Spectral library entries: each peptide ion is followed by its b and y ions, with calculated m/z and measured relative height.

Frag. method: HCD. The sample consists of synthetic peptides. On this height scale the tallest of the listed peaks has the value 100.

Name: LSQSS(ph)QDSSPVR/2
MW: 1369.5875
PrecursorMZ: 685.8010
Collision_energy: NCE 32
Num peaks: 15
175.119 59 y1
201.123 28 b2
274.187 6 y2
329.182 15 b3
371.240 95 y3
416.214 10 b4
458.272 52 y4
545.304 100 y5
585.743 12 y10++
629.259 11 y11++
660.331 87 y6
788.390 53 y7
955.388 36 y8
1042.420 40 y9
1257.511 9 y11

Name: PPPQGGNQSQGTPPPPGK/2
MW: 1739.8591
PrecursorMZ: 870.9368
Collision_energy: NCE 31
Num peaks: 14
195.113 8 b2
301.187 7 y3
398.240 53 y4
420.224 5 b4
495.293 45 y5
534.267 4 b6
592.345 100 y6
773.884 18 y16++
822.410 66 y17++
991.459 7 b10
1149.528 40 b12
1246.581 7 b13
1321.650 9 y14
1546.761 13 y16

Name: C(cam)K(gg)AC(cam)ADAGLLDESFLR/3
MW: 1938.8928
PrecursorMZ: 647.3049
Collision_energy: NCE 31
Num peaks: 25
175.119 9 y1
288.203 4 y2
403.176 3 b2
410.657 6 b6++
435.271 7 y3
440.232 5 y7++
446.176 6 b7++
474.213 6 b3
474.687 17 b8++
496.774 1 y8++
522.303 21 y4
531.229 9 b9++
634.244 2 b4
651.346 36 y5
705.281 4 b5
766.373 100 y6
820.308 8 b6
879.457 80 y7
891.345 6 b7
948.366 50 b8
992.541 8 y8
1049.563 15 y9
1061.450 22 b9
1120.600 3 y10
1235.627 1 y11

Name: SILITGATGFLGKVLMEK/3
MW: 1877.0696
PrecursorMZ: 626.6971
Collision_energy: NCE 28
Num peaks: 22
147.113 7 y1
201.123 44 b2
276.155 3 y2
314.207 32 b3
407.196 3 y3
427.292 4 b4
520.280 3 y4
561.323 3 y10++
611.847 7 y11++
619.348 2 y5
647.365 4 y12++
675.876 35 y13++
726.400 100 y14++
782.942 52 y15++
804.465 8 y7
839.484 73 y16++
917.549 4 y8
1064.617 2 y9
1121.639 6 y10
1222.686 4 y11
1350.745 2 y13
1451.793 2 y14

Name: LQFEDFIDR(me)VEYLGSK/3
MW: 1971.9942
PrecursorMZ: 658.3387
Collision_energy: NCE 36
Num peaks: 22
147.113 33 y1
234.145 35 y2
242.150 61 b2
291.166 69 y3
389.218 5 b3
404.250 25 y4
483.274 12 y8++
540.788 7 y9++
567.314 19 y5
597.330 13 y10++
670.864 40 y11++
696.356 8 y6
728.378 36 y12++
792.899 35 y13++
795.425 5 y7
866.433 100 y14++
930.462 4 y15++
965.541 11 y8
1080.568 10 y9
1193.652 5 y10
1340.721 4 y11
1455.748 7 y12

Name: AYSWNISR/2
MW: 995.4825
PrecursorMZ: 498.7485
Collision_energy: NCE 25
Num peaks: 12
175.119 2 y1
235.108 31 b2
262.151 9 y2
322.140 8 b3
338.182 2 y5++
375.235 6 y3
381.698 8 y6++
463.230 7 y7++
489.278 27 y4
675.357 23 y5
762.389 100 y6
925.453 2 y7

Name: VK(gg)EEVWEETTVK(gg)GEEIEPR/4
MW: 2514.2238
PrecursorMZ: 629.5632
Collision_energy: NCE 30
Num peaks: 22
175.119 24 y1
272.172 86 y2
342.214 15 b2
401.214 38 y3
471.256 12 b3
507.748 14 b7++
514.298 36 y4
536.275 68 y8++
585.809 20 y9++
600.299 32 b4
606.295 7 y14+++
636.333 21 y10++
643.341 36 y5
686.857 20 y11++
699.367 87 b5
751.378 18 y12++
772.384 18 y6
815.900 17 y13++
829.405 100 y7
885.446 37 b6
1014.489 9 b7
1071.543 58 y8

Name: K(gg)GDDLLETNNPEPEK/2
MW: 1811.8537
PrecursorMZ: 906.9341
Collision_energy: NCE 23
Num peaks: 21
300.167 15 b2
373.208 90 y3
415.194 26 b3
530.221 40 b4
599.304 55 y5
643.305 64 b5
713.346 24 y6
756.389 74 b6
827.389 24 y7
833.881 9 b14++
885.431 69 b7
928.437 74 y8
986.479 14 b8
1057.480 100 y9
1100.522 15 b9
1170.564 81 y10
1214.565 41 b10
1283.648 28 y11
1398.675 21 y12
1440.660 66 b12
1513.702 20 y13